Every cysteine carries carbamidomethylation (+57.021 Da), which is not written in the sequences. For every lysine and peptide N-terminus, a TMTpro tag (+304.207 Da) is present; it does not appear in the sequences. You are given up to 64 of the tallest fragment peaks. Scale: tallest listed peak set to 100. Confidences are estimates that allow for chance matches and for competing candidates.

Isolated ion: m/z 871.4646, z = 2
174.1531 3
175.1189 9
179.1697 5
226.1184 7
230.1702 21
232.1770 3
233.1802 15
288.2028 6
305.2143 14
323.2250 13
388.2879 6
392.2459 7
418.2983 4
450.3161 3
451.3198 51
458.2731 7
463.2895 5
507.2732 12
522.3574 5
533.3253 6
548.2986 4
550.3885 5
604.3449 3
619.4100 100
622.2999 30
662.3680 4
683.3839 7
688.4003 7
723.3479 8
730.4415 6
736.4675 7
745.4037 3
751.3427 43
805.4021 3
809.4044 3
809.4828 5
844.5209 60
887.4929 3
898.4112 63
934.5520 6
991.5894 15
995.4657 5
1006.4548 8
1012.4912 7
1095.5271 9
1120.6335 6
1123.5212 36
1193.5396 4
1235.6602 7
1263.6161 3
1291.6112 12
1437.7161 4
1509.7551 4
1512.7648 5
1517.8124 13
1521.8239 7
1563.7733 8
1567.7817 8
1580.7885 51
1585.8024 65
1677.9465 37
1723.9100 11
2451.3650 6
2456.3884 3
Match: SDDEFPQPAK, probability 99%
Modified residues: only the fixed ones
Calculated monoisotopic mass: 1740.9180 Da
Error: -1.9 ppm
Intensity explained: 55%
Backbone bonds with an ion: 9 of 9
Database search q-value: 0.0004
Protein's organism: Python bivittatus
Neutral mass: 1740.915 Da
Peak labels: 226.1184 (PQ internal); 305.2143 (whole tag); 392.2459 (b1); 451.3198 (y1); 507.2732 (b2); 522.3574 (y2); 619.4100 (y3); 622.2999 (b3); 723.3479 (a4); 730.4415 (y4-17); 751.3427 (b4); 844.5209 (y5); 898.4112 (b5); 991.5894 (y6); 995.4657 (b6); 1095.5271 (a7); 1120.6335 (y7); 1123.5212 (b7); 1235.6602 (y8); 1263.6161 (a9); 1291.6112 (b9)

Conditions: The analysed material came from Python bivittatus. Conditions of this sample: material: heart ventricle tissue; mixed: pooled feeding timepoints (TMT multiplex). Digestion: trypsin. Tandem mass spectra were obtained on Q Exactive HF-X. Peaks come from MaxQuant's processed lists, in which most multiply charged fragments are given as 1+.